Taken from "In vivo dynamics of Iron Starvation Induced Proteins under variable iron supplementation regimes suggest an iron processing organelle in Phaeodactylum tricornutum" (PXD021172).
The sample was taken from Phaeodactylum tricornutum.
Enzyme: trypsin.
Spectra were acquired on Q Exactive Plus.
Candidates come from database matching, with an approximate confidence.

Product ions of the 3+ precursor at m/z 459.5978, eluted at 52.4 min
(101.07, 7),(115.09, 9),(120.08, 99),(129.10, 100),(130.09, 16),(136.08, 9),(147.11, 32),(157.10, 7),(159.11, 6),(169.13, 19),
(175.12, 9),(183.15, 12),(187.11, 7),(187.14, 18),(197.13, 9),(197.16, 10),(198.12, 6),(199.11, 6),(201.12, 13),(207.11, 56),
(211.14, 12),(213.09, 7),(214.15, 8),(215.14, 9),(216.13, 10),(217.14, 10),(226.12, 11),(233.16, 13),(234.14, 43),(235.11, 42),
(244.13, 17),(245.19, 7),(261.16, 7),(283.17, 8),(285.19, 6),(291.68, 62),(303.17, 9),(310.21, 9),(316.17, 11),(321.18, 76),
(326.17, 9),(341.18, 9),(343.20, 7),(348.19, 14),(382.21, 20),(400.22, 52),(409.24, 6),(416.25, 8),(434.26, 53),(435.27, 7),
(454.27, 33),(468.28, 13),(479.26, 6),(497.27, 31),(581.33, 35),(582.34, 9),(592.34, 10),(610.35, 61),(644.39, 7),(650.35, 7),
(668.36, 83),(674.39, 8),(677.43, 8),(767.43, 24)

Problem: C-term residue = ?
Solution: K = lysine.

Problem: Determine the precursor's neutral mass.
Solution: 1375.772 Da, which is the difference m/z − 1.00728 multiplied by 3.

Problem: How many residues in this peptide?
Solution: It has 13 residues.

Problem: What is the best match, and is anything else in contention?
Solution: GVKDPLVSFLSSK, 99%

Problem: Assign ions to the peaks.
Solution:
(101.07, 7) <?>,(115.09, 9) <?>,(120.08, 99) <imm. F>,(129.10, 100) <a2>,(130.09, 16) <y1-NH3>,(136.08, 9) <?>,(147.11, 32) <y1>,(157.10, 7) <b2>,(159.11, 6) <int(VS-CO)>,(169.13, 19) <?>,
(175.12, 9) <?>,(183.15, 12) <int(PL-CO)>,(187.11, 7) <int(VS)>,(187.14, 18) <?>,(197.13, 9) <?>,(197.16, 10) <?>,(198.12, 6) <?>,(199.11, 6) <?>,(201.12, 13) <int(LS)>,(207.11, 56) <int(SF-CO)>,
(211.14, 12) <int(PL)>,(213.09, 7) <int(DP)>,(214.15, 8) <?>,(215.14, 9) <?>,(216.13, 10) <y2-H2O>,(217.14, 10) <?>,(226.12, 11) <?>,(233.16, 13) <int(FL-CO)>,(234.14, 43) <y2>,(235.11, 42) <int(SF)>,
(244.13, 17) <int(KD)>,(245.19, 7) <?>,(261.16, 7) <int(FL)>,(283.17, 8) <?>,(285.19, 6) <b3>,(291.68, 62) <?>,(303.17, 9) <y3-H2O>,(310.21, 9) <int(PLV)>,(316.17, 11) <?>,(321.18, 76) <y3>,
(326.17, 9) <y6-NH3²⁺>,(341.18, 9) <int(KDP)>,(343.20, 7) <int(VKD)>,(348.19, 14) <int(SFL)>,(382.21, 20) <b4-H2O>,(400.22, 52) <b4>,(409.24, 6) <?>,(416.25, 8) <y4-H2O>,(434.26, 53) <y4>,(435.27, 7) <?>,
(454.27, 33) <int(KDPL)>,(468.28, 13) <?>,(479.26, 6) <b5-H2O>,(497.27, 31) <b5>,(581.33, 35) <y5>,(582.34, 9) <?>,(592.34, 10) <b6-H2O>,(610.35, 61) <b6>,(644.39, 7) <?>,(650.35, 7) <y6-H2O>,
(668.36, 83) <y6>,(674.39, 8) <?>,(677.43, 8) <?>,(767.43, 24) <y7>